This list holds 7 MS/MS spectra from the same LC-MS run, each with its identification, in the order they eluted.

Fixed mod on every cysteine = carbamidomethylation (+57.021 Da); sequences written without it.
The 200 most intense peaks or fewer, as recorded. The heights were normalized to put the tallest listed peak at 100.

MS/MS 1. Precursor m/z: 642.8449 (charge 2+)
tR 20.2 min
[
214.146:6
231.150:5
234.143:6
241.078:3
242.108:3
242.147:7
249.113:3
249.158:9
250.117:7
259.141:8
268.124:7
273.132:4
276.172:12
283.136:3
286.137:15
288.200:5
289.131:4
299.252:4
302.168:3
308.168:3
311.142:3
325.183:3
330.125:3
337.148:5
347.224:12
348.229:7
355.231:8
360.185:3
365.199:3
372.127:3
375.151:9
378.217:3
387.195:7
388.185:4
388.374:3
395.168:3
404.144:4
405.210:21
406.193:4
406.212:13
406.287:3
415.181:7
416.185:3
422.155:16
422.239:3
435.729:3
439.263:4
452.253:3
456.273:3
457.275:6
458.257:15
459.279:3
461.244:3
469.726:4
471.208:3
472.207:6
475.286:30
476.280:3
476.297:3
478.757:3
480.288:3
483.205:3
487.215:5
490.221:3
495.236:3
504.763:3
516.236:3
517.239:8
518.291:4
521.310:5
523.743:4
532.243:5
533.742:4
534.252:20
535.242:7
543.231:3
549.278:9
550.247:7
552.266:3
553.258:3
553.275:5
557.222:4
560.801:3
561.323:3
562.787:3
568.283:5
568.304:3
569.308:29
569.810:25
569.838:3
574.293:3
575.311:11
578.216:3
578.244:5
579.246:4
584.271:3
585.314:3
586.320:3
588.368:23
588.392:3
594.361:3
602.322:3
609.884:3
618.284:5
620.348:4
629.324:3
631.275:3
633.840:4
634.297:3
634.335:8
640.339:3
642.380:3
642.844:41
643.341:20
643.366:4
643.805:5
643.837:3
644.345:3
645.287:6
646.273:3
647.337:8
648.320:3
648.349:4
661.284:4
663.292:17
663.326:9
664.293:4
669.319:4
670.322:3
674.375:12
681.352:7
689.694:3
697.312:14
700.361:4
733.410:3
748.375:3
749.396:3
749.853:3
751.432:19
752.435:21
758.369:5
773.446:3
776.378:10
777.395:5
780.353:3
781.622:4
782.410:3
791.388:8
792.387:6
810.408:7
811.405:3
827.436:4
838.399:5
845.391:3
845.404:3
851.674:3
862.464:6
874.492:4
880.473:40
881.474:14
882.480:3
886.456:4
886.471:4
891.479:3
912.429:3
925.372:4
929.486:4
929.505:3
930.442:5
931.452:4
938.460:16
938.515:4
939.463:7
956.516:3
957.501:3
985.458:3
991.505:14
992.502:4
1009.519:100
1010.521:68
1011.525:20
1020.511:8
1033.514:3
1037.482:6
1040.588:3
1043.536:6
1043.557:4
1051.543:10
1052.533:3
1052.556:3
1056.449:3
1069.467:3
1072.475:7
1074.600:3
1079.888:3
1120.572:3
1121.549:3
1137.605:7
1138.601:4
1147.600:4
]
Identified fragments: y2 234.14 | y3 347.22 | y4 475.29 | y5 588.37 | y6 751.43 | y7 880.47 | y8 1009.52 | y9 1137.61 | y9(2+) 569.31 | b2 276.17 | b3 405.21 | b4 534.25 | b5 697.31 | b6 810.41 | b7 938.46 | b7(2+) 469.73 | b8 1051.54 | y4-18 457.28 | y4-17 458.26 | y6-18 733.41 | y7-18 862.46 | y8-18 991.51 | y9-17(2+) 560.80 | b2-17 259.14 | b3-18 387.20 | b3-17 388.19 | b4-18 516.24 | b4-17 517.24 | b8-18 1033.51 | b9-18 1120.57 | b9-17 1121.55 | a5 669.32 | a6 782.41 | precursor-18(2+) 633.84 | precursor-17(2+) 634.34 | precursor(2+) 642.84 | internal IQ 242.15 | internal IQL 355.23 | internal EEY-18 404.14 | internal EYI 406.19 | internal EEY 422.16 | internal YIQL 518.29 | internal KEEY 550.25 | y9(2+) isotope 569.81 | precursor(2+) isotope 643.34 | precursor(2+) 2nd isotope 643.84 | precursor(2+) 3rd isotope 644.35 | a5 isotope 670.32 | b6 isotope 811.41 | y7 isotope 881.47 | y7 2nd isotope 882.48 | b7 isotope 939.46 | y8-18 isotope 992.50 | y8 isotope 1010.52 | y8 2nd isotope 1011.53 | b8 isotope 1052.56 | y9 isotope 1138.60
Proposed peptide: FKEEYIQLSK 0.99
Mods: none | Intensity explained: 54% | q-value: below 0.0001 | Protein's organism: Mus musculus | Precursor neutral mass: 1283.675 Da
Likely interfering peptide: VLQATVVAVGSGGK (2+, m/z 643.38): y7 575.31 | y8 674.38 | y9 773.45 | y10 874.49

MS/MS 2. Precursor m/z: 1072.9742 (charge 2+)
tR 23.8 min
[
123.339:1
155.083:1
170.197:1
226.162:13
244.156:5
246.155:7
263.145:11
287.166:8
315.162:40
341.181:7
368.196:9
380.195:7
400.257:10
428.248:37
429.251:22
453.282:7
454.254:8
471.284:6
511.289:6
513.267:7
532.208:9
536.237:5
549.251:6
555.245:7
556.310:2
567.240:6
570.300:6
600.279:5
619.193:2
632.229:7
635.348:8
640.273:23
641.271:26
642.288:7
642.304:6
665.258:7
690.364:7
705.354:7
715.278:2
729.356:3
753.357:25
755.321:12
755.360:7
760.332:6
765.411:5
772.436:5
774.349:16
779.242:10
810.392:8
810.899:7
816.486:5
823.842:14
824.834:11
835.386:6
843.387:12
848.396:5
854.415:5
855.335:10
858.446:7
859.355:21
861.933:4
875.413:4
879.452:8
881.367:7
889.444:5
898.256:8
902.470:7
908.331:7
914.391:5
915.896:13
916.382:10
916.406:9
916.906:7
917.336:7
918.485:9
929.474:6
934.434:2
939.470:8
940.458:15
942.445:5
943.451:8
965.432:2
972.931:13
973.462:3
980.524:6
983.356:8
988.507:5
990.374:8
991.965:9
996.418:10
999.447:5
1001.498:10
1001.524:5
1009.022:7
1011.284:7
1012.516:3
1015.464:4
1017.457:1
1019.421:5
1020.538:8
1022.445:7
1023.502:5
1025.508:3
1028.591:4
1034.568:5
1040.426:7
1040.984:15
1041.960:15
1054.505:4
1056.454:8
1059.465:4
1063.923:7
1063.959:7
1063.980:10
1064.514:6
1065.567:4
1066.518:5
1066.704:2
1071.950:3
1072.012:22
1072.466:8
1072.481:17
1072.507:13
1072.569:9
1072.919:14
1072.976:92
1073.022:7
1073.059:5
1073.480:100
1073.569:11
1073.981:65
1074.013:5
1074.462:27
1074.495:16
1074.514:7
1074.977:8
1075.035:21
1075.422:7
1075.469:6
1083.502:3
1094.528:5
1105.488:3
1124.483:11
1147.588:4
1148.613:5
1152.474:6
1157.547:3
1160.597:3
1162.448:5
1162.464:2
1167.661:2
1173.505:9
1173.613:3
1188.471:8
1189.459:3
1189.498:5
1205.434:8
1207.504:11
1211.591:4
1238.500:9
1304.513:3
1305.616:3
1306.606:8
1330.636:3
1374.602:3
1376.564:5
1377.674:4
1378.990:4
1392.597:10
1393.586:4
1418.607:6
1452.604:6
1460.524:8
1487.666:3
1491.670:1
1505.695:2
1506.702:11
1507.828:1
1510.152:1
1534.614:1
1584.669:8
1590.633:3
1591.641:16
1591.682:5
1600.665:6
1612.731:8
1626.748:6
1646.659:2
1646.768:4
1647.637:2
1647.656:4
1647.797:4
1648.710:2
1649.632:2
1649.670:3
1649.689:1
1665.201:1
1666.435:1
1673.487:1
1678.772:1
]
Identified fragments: y6 640.27 | y7 753.36 | y16 1646.66 | y16(2+) 823.84 | y17(2+) 859.36 | y18(2+) 915.90 | b4 428.25 | b6 556.31 | b9 843.39 | b11 1059.47 | b14 1392.60 | b12-17 1189.46 | b15-18 1487.67 | a4 400.26 | precursor-64(2+) 1040.98 | precursor-18(2+) 1063.98 | precursor(2+) 1072.98 | b4 isotope 429.25 | y18(2+) isotope 916.41 | y18(2+) 2nd isotope 916.91 | precursor(2+) isotope 1073.48 | precursor(2+) 2nd isotope 1073.98
Proposed peptide: NSLLAGGDDDTM[Oxidation]SVISGM[Oxidation]SSR 0.90
Mods: oxidation on M12 and oxidation on M18 | Intensity explained: 29% | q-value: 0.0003 | Protein's organism: Mus musculus | Precursor neutral mass: 2143.934 Da

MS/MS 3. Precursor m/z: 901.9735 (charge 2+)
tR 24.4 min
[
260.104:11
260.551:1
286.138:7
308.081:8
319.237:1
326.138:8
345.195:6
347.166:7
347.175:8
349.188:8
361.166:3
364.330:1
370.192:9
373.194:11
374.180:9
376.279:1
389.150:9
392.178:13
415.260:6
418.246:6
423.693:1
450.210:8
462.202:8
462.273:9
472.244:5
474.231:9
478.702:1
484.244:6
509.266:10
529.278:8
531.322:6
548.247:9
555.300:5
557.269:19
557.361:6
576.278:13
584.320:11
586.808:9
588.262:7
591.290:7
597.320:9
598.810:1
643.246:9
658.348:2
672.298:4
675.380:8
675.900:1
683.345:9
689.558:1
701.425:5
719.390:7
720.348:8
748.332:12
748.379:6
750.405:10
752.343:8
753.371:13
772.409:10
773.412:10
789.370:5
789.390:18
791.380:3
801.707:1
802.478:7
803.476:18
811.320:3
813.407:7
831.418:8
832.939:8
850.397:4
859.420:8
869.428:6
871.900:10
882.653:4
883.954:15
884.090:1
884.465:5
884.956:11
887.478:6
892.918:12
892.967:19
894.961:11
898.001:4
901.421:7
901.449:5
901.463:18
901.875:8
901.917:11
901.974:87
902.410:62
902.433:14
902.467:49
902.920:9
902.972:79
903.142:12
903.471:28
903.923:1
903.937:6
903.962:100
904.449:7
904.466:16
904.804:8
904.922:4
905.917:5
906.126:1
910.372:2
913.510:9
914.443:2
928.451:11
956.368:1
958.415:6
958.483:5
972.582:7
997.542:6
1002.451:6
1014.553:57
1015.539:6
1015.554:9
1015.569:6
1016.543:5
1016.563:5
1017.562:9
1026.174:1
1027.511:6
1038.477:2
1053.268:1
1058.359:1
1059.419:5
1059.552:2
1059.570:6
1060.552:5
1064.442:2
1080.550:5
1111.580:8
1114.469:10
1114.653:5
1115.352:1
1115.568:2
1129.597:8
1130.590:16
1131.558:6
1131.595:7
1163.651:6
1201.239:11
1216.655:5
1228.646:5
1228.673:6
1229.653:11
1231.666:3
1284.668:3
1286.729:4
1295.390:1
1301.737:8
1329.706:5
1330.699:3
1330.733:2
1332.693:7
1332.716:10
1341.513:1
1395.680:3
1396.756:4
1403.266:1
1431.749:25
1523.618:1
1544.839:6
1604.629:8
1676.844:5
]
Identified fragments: y3 418.25 | y4 531.32 | y6 701.43 | y7 802.48 | y9 1014.55 | y10 1129.60 | y11 1228.67 | y12 1329.71 | y14(2+) 772.41 | b2 260.10 | b3 373.19 | b4 474.23 | b7 789.39 | y9-17 997.54 | y10-18 1111.58 | b5-18 557.27 | a3 345.20 | precursor-18(2+) 892.97 | precursor(2+) 901.97 | internal PDTGI 484.24 | internal PDTGII 597.32 | y9 isotope 1015.55 | y9 2nd isotope 1016.56 | y12 isotope 1330.70
Proposed peptide: CVLTTVDPDTGIIDRK 0.99
Mods: only the fixed ones | Intensity explained: 22% | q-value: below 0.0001 | Protein's organism: Mus musculus | Precursor neutral mass: 1801.932 Da

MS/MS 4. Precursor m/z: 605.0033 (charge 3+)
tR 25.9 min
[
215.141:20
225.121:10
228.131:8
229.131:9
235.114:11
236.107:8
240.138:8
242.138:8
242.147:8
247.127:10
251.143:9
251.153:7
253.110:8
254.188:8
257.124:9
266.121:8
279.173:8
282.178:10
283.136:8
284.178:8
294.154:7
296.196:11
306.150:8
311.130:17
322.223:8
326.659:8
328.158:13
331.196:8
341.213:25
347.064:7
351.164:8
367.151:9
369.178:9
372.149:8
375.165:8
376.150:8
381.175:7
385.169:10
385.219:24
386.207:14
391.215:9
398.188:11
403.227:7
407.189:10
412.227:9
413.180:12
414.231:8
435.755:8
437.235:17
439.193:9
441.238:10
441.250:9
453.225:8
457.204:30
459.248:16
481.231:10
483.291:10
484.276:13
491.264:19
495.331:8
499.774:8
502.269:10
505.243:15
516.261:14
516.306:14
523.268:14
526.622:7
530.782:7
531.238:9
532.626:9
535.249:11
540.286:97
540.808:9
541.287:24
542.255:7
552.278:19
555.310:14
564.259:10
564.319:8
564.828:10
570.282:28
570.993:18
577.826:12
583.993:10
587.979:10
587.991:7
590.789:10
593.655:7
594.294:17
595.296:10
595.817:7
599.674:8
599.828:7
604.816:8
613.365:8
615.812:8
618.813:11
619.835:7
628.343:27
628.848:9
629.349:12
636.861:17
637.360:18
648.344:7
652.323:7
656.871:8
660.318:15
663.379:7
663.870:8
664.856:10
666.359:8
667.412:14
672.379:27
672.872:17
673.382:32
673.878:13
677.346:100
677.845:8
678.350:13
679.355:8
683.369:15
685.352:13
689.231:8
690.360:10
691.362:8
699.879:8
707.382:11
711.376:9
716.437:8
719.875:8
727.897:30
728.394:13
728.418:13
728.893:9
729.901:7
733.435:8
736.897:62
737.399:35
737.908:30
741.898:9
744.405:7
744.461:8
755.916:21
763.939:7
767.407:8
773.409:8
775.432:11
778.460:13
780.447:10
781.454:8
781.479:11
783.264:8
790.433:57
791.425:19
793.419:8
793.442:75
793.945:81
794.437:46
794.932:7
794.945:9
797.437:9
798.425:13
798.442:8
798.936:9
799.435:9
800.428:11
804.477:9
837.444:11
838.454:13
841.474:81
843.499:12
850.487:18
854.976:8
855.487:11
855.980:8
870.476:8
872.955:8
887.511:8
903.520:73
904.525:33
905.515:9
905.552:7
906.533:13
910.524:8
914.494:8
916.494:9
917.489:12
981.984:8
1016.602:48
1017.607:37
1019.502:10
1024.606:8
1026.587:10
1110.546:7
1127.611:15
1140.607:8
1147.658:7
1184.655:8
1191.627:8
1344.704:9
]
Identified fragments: y3 403.23 | y4 540.29 | y5 677.35 | y6 790.43 | y7 903.52 | y8 1016.60 | y10(2+) 636.86 | y11(2+) 672.38 | y12(2+) 736.90 | y13(2+) 793.44 | b2 228.13 | b3 341.21 | b11(2+) 637.36 | y3-18 385.22 | y3-17 386.21 | y4-17 523.27 | y5-17 660.32 | y6-17 773.41 | y9-17 1127.61 | y9-17(2+) 564.32 | y10-17(2+) 628.34 | y11-17(2+) 663.87 | y12-18(2+) 727.90 | y14-17(2+) 841.47 | b4-17 453.23 | b6-17 652.32 | internal QQ-28 229.13 | internal QL 242.15 | internal QQ 257.12 | internal AQQ 328.16 | internal EAQQ 457.20 | internal QQLL 483.29 | internal HHQQ 531.24 | y4 isotope 541.29 | y10-17(2+) isotope 628.85 | y10-17(2+) 2nd isotope 629.35 | y5 isotope 678.35 | y5 2nd isotope 679.36 | y12-18(2+) isotope 728.39 | y12-18(2+) 2nd isotope 728.89 | y12(2+) isotope 737.40 | y12(2+) 2nd isotope 737.91 | y13(2+) isotope 793.95 | y7 isotope 904.53 | y8 isotope 1017.61
Proposed peptide: NLLEAQQLLLHHQQK 0.99
Mods: none | Intensity explained: 44% | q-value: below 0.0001 | Protein's organism: Mus musculus | Precursor neutral mass: 1811.988 Da

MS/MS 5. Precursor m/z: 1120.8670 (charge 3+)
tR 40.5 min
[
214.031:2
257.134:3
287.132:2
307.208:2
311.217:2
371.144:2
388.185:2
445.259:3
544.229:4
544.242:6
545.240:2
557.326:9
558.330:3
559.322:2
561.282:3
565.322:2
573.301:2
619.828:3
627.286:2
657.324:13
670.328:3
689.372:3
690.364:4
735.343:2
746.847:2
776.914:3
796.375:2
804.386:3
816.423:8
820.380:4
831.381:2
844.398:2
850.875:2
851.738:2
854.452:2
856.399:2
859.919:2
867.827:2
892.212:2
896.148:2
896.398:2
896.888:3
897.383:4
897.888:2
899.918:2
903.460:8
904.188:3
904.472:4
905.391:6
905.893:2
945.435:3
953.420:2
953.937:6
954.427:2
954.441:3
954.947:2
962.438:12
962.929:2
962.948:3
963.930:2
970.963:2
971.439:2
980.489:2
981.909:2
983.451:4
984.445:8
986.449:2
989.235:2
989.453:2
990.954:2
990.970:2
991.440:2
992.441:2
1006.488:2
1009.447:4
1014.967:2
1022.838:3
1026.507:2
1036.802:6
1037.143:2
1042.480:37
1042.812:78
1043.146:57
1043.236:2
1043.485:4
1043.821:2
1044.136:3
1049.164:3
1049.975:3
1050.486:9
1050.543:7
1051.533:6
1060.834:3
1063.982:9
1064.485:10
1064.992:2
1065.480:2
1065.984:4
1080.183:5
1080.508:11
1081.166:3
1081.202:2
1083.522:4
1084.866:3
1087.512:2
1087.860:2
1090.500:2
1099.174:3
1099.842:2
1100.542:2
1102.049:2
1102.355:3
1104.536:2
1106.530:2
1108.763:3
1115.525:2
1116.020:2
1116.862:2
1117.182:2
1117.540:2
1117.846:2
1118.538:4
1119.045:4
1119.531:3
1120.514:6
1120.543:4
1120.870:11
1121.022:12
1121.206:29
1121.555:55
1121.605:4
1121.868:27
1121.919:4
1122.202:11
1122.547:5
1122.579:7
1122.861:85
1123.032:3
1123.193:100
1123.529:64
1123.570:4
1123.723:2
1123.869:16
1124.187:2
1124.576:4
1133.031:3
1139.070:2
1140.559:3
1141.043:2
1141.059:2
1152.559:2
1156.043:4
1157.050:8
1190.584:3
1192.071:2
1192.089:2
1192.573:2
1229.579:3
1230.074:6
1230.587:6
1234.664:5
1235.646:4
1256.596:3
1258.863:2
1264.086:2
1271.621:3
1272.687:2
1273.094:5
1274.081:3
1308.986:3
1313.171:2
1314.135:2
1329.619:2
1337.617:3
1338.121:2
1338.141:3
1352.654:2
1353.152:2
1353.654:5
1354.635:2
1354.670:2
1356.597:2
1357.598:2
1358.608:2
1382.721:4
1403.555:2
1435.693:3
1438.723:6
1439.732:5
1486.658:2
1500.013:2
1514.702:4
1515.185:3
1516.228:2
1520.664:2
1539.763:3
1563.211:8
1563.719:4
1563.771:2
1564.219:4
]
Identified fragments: y5 557.33 | y7 816.42 | y8 903.46 | y9 1050.54 | y10(2+) 561.28 | y11 1234.66 | y13 1438.72 | y24(2+) 1352.65 | b3 287.13 | b5 544.24 | b6 657.32 | b7 820.38 | b8 983.45 | b16(2+) 905.39 | b19(2+) 1063.98 | b21(2+) 1156.04 | b22(2+) 1229.58 | b23(2+) 1273.09 | y10-17 1104.54 | y18-17(2+) 990.97 | b16-18(2+) 896.40 | b16-17(2+) 896.89 | b17-17(2+) 953.42 | b23-18(2+) 1264.09 | b28-18(2+) 1563.21 | precursor(3+) 1120.87 | y5 isotope 558.33 | b16-17(2+) isotope 897.38 | b16-17(2+) 2nd isotope 897.89 | b16(2+) isotope 905.89 | b19(2+) isotope 1064.49 | b19(2+) 2nd isotope 1064.99 | precursor(3+) isotope 1121.21 | b22(2+) isotope 1230.07 | y24(2+) isotope 1353.15 | y24(2+) 2nd isotope 1353.65 | y13 isotope 1439.73 | b28-18(2+) isotope 1563.72 | b28-18(2+) 2nd isotope 1564.22
Proposed peptide: TGQEQIYYVGHSQGCTIGFIAFSQMPELAK 0.90
Mods: only the fixed ones | Intensity explained: 17% | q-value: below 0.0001 | Protein's organism: Mus musculus | Precursor neutral mass: 3359.579 Da

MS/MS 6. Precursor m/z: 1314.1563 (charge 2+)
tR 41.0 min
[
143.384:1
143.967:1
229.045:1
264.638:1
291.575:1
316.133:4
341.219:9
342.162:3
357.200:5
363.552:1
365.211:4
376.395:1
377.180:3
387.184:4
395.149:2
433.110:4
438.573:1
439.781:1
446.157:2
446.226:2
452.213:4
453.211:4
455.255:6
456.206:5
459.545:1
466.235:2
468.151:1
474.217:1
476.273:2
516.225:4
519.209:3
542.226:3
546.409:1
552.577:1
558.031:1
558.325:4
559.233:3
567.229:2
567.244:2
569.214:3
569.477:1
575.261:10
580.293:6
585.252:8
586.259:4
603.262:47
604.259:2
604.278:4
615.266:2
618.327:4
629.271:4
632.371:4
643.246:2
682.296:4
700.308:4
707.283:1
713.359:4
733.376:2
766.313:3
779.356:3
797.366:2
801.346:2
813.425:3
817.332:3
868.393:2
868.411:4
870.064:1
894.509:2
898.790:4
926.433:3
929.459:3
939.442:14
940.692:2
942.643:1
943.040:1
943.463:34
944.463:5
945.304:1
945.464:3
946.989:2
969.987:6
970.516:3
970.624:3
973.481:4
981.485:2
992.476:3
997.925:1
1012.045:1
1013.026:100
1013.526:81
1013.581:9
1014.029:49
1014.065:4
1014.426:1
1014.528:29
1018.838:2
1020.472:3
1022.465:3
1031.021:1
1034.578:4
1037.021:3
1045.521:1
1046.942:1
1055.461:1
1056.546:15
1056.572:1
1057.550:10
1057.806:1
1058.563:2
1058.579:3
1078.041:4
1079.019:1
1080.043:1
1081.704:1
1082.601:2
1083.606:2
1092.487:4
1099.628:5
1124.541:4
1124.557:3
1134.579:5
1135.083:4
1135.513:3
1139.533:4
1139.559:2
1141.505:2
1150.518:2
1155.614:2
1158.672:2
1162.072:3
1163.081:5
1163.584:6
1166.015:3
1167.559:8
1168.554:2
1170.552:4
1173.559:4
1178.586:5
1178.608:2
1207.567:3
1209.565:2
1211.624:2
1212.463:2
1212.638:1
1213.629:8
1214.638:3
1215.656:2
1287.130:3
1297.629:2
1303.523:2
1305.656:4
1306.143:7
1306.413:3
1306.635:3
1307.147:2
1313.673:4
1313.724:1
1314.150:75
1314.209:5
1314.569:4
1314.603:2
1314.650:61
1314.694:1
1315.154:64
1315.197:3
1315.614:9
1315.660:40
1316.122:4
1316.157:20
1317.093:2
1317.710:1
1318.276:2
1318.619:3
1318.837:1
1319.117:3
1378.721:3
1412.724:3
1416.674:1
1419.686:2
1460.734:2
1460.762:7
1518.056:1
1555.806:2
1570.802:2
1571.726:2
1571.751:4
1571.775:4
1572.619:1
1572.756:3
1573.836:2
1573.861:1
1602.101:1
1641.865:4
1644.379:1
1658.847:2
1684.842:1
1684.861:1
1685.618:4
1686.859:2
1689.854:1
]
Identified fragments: y3 341.22 | y4 455.26 | y5 618.33 | y8 943.46 | y9 1056.55 | y10 1155.61 | y13 1460.76 | y14 1573.84 | y19(2+) 1013.03 | b5 474.22 | b6 603.26 | b7 700.31 | b8 797.37 | b9 868.41 | b10 939.44 | b12 1167.56 | b16 1571.75 | b17 1684.84 | y8-17 926.43 | y14-18 1555.81 | b5-18 456.21 | b6-18 585.25 | b7-18 682.30 | b8-18 779.36 | a5 446.23 | a12 1139.56 | precursor-17(2+) 1305.66 | precursor(2+) 1314.15 | internal PPAAD 452.21 | b6-18 isotope 586.26 | y8 isotope 944.46 | y8 2nd isotope 945.46 | y19(2+) isotope 1013.53 | y19(2+) 2nd isotope 1014.03 | y19(2+) 3rd isotope 1014.53 | y9 isotope 1057.55 | b12 isotope 1168.55 | b16 isotope 1572.76
Proposed peptide: ASDSLEPPAADLFTGVLPNNYNPPK 0.90
Mods: none | Intensity explained: 49% | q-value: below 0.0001 | Protein's organism: Mus musculus | Precursor neutral mass: 2626.298 Da

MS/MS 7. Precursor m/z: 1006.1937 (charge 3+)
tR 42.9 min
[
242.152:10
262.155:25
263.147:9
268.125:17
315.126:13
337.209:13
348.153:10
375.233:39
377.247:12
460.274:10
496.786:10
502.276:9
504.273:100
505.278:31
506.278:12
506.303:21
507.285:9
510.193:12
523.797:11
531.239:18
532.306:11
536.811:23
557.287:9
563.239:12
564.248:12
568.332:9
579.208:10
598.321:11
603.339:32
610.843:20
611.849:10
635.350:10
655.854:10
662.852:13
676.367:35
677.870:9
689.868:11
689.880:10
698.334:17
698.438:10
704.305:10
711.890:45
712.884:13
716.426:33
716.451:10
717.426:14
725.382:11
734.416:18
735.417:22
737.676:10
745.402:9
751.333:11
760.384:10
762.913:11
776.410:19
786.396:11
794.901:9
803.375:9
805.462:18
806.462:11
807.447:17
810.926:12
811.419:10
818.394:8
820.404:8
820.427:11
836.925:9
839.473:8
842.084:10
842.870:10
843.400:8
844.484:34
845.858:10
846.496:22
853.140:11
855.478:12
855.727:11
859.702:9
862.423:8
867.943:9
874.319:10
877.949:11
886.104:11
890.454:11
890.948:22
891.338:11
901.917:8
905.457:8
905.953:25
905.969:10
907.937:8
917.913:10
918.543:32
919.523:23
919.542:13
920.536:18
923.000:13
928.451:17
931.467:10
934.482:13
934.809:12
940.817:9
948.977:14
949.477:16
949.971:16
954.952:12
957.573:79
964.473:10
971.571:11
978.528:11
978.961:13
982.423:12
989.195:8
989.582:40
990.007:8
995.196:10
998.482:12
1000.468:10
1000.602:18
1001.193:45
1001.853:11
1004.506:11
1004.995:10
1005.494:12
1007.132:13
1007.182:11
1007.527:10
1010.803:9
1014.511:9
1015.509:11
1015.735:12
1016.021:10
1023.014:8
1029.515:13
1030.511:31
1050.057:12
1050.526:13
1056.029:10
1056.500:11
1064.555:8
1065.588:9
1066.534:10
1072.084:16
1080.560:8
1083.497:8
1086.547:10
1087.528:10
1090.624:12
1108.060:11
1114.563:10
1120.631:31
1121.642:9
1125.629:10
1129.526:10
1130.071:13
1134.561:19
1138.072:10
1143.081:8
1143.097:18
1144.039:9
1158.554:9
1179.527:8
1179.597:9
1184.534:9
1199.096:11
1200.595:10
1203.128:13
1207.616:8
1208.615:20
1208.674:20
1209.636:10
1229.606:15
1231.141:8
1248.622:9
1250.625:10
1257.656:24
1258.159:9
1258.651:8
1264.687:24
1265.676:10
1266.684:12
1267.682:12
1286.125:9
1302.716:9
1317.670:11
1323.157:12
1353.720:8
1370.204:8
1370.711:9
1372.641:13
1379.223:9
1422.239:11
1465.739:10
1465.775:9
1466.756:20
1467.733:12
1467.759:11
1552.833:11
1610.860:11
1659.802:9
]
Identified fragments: y2 262.16 | y3 375.23 | y4 504.27 | y5 603.34 | y6 716.43 | y7 844.48 | y8 957.57 | y9 1120.63 | y11 1264.69 | y12(2+) 689.87 | y13 1465.78 | y16(2+) 890.45 | y18(2+) 1014.51 | b5 506.30 | b6 635.35 | b7 734.42 | b8 805.46 | b9 918.54 | b10 989.58 | b11 1090.62 | b13(2+) 676.37 | b14(2+) 711.89 | b15(2+) 776.41 | b18(2+) 905.46 | b19(2+) 948.98 | b20(2+) 1030.51 | b23(2+) 1207.62 | b10-18 971.57 | b11-18(2+) 536.81 | b16-18(2+) 810.93 | b17-18(2+) 867.94 | b23-17(2+) 1199.10 | b24-17(2+) 1248.62 | internal NAE 315.13 | y4 isotope 505.28 | y4 2nd isotope 506.28 | y6 isotope 717.43 | b8 isotope 806.46 | b9 isotope 919.54 | b19(2+) isotope 949.48 | b19(2+) 2nd isotope 949.97 | y9 isotope 1121.64
Proposed peptide: VVHAVEVALATFNAESNGSYLQLVEISR 0.99
Mods: none | Intensity explained: 34% | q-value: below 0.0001 | Protein's organism: Bos taurus | Precursor neutral mass: 3015.559 Da

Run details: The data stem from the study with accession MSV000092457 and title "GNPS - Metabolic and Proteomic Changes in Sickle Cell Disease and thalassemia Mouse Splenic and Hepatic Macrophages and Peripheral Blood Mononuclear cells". The sample originates from Mus musculus. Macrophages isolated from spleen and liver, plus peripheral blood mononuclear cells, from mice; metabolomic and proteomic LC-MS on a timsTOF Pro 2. Digestion: trypsin. Tandem mass spectra were obtained on timsTOF Pro 2.